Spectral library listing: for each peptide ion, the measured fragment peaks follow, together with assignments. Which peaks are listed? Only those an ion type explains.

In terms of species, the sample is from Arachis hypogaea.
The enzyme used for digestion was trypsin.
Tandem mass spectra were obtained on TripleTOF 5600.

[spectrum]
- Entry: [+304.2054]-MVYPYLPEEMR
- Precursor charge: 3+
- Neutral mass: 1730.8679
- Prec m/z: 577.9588
m/z | Abund | Ion
:-: | :-: | :-:
1034.497 | 17.5 | y8
958.485 | 8.8 | b5
937.443 | 13.5 | y7
795.439 | 8.1 | b4
774.373 | 21.9 | y6
698.385 | 75.3 | b3
670.397 | 8.8 | a3
661.296 | 87.2 | y5
644.265 | 11.2 | y5-NH3
564.255 | 10.4 | y4
535.314 | 54.8 | b2
507.326 | 14.1 | a2
436.253 | 100.0 | b1
435.208 | 10.4 | y3
408.253 | 11.3 | a1
356.148 | 21.9 | PEE internal
331.154 | 12.5 | y5 2+
306.161 | 22.3 | y2
305.211 | 20.7 | whole tag
261.121 | 21.3 | YP internal
233.130 | 37.6 | YP-CO internal
175.120 | 14.4 | y1
136.078 | 68.4 | Y immonium
Match confidence: 99%

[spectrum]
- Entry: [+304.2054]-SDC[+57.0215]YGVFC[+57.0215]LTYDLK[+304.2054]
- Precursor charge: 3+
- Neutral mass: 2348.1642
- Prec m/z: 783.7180
m/z | Abund | Ion
:-: | :-: | :-:
1133.532 | 33.4 | b7
986.459 | 53.8 | b6
887.385 | 100.0 | b5
842.498 | 22.7 | y4
830.361 | 21.9 | b4
667.303 | 46.6 | b3
564.408 | 37.9 | y2
507.273 | 51.7 | b2
451.319 | 59.2 | y1
136.077 | 57.5 | Y immonium
Match confidence: 99%

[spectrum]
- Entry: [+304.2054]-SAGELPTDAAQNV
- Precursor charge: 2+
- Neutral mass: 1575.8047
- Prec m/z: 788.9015
m/z | Abund | Ion
:-: | :-: | :-:
1459.745 | 6.4 | b12
1345.684 | 8.8 | b11
1217.623 | 24.8 | b10
1146.596 | 17.6 | b9
1075.556 | 38.9 | b8
960.514 | 8.2 | b7
815.401 | 10.2 | y8
798.370 | 8.4 | y8-NH3
762.429 | 100.0 | b5
744.422 | 8.1 | b5-H2O
649.338 | 69.2 | b4
621.348 | 12.1 | a4
520.307 | 7.6 | b3
463.281 | 12.0 | b2
445.273 | 5.4 | b2-H2O
414.202 | 5.4 | y4-NH3
392.241 | 8.3 | b1
360.183 | 7.1 | y3
343.161 | 6.6 | y3-NH3
314.147 | 16.0 | AQN internal
314.134 | 24.9 | PTD internal
305.212 | 6.5 | whole tag
296.125 | 21.5 | PTD-H2O internal
232.127 | 13.2 | y2
Match confidence: 99%

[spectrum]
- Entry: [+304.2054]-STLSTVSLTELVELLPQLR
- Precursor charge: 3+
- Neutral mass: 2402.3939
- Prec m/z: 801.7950
m/z | Abund | Ion
:-: | :-: | :-:
1323.708 | 11.4 | b10
1305.720 | 21.7 | b10-H2O
1194.690 | 9.9 | b9
1176.669 | 8.3 | b9-H2O
1080.666 | 13.5 | y9
1075.645 | 8.8 | b8-H2O
980.569 | 10.8 | b7
967.592 | 34.3 | y8
962.549 | 18.6 | b7-H2O
893.520 | 36.9 | b6
875.519 | 15.6 | b6-H2O
868.526 | 38.0 | y7
794.453 | 23.0 | b5
776.449 | 13.4 | b5-H2O
739.479 | 36.5 | y6
693.417 | 10.4 | b4
675.400 | 12.6 | b4-H2O
626.396 | 34.8 | y5
606.376 | 30.8 | b3
513.318 | 100.0 | y4
496.291 | 34.9 | y4-NH3
493.297 | 17.4 | b2
475.279 | 11.7 | b2-H2O
392.240 | 12.0 | b1
344.182 | 9.3 | LTE internal
342.202 | 11.3 | ELV internal
305.213 | 8.0 | whole tag
231.098 | 10.1 | TE internal
175.121 | 24.8 | y1
Match confidence: 99%

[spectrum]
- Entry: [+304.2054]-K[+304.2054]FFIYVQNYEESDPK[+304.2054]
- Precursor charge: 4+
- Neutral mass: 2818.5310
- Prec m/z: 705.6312
m/z | Abund | Ion
:-: | :-: | :-:
1534.884 | 20.3 | b7
1307.788 | 71.6 | b5
1144.723 | 44.9 | b4
1031.643 | 46.4 | b3
824.989 | 25.3 | b8 2+
703.936 | 21.7 | b6 2+
548.372 | 100.0 | y2
451.311 | 95.9 | y1
136.077 | 63.0 | Y immonium
Match confidence: 99%